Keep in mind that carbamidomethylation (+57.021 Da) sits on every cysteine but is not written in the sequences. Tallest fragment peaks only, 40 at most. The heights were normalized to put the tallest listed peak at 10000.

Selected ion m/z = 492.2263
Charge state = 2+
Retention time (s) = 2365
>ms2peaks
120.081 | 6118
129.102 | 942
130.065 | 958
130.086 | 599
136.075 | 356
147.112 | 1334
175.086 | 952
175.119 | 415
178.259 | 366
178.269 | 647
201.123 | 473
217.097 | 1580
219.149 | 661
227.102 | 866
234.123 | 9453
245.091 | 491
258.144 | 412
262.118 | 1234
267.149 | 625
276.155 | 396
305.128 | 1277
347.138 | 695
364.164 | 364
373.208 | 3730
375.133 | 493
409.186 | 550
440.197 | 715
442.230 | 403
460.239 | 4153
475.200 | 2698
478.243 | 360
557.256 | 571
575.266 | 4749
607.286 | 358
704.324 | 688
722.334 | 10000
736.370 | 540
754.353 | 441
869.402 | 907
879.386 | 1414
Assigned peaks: 147.112 y1, 276.155 y2, 373.208 y3, 460.239 y4, 575.266 y5, 722.334 y6, 869.402 y7, 262.118 b2, 409.186 b3, 129.102 y1-H2O, 130.086 y1-NH3, 258.144 y2-H2O, 442.230 y4-H2O, 557.256 y5-H2O, 704.324 y6-H2O, 245.091 b2-NH3, 234.123 a2, 227.102 int(PE), 120.081 immonium F
Top candidate: NFFDSPEK
Estimated probability: 99%
Mods: none
Chemical formula: C45H62N10O15
Matched intensity: 74%
Cleavages seen: 7 of 7
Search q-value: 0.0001
From protein: NADH dehydrogenase [ubiquinone] 1 beta subcomplex subunit 5, mitochondrial (NDUFB5, A0A096N104)
Residues: 124-131
Precursor neutral mass: 982.438 Da

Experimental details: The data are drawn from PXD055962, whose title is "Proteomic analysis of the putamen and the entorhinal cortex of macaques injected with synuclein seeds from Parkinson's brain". Sample details: organism: Papio (baboon). The protease here was trypsin. Data were collected with HCD fragmentation on Orbitrap Fusion Lumos.